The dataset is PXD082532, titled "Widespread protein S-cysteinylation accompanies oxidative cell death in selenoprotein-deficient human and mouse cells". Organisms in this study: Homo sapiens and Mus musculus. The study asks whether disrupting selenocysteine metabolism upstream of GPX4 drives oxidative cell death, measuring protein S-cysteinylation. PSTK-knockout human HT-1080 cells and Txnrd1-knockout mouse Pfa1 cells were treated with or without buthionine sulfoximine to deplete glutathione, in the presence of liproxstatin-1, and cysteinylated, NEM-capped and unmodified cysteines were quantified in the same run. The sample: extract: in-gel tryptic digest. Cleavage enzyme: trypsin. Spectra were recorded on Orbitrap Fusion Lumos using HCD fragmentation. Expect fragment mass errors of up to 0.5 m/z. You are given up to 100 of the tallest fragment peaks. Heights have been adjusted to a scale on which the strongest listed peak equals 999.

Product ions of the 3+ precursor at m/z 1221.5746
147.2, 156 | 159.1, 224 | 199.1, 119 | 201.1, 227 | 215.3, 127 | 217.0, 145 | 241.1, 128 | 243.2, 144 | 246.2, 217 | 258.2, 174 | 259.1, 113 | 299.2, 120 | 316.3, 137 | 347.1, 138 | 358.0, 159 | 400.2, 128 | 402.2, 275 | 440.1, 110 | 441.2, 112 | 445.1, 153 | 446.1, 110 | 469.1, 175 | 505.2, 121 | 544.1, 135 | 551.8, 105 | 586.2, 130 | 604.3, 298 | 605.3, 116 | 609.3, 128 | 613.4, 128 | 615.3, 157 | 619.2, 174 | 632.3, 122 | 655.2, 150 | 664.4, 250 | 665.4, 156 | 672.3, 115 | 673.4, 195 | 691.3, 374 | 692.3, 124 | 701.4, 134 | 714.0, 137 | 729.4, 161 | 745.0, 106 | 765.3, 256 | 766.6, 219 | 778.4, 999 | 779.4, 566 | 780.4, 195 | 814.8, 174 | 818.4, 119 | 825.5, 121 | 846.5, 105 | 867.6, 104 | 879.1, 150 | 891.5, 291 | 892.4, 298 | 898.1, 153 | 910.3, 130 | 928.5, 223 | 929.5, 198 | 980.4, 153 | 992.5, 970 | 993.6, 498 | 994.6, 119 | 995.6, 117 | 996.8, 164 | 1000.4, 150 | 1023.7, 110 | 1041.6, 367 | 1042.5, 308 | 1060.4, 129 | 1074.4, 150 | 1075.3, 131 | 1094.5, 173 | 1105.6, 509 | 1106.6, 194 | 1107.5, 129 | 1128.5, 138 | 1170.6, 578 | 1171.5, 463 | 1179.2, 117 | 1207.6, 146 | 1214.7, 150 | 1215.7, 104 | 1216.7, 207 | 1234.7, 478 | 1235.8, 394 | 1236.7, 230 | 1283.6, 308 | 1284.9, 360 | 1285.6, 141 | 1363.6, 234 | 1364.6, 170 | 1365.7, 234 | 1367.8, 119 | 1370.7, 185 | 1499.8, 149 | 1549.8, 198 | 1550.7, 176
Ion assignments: y8 = 778.4, y10 = 992.5, b10 = 1170.6, y8 M+1 = 779.4, y11 = 1105.6, y10 M+1 = 993.6, y12 = 1234.7, b10 M+1 = 1171.5, y12 M+1 = 1235.8, y7 = 691.3, b9 = 1041.6, b9 M+1 = 1042.5, b11 = 1283.6, y6 = 604.3, y9 = 891.5, y4 = 402.2, b7 = 765.3, b6 = 664.4, y13 = 1363.6, immonium W = 159.1, b8 = 928.5, y2 = 246.2, y12-H2O = 1216.7, y14 = 1549.8, y7-H2O = 673.4, y11 M+1 = 1106.6, b12 = 1370.7, y14 M+1 = 1550.7, y13 M+1 = 1364.6, y1 = 147.2, b15(2+) = 879.1, b13 = 1499.8, y7 M+1 = 692.3, y6 M+1 = 605.3
Top hit: GLIDHQTYLELSEQEC[+125.0477]EWEEITISSSDGVVK, 99%
Calculated monoisotopic mass: 3661.6982 Da | Precursor error: +1.0 ppm | Intensity explained: 53% | Bond coverage: 21 of 30 | Measured neutral mass: 3661.702 Da | Residues whose order the peaks leave open: G1-Q6, Q14-E15, C16-E17, S26-D27, G28-V29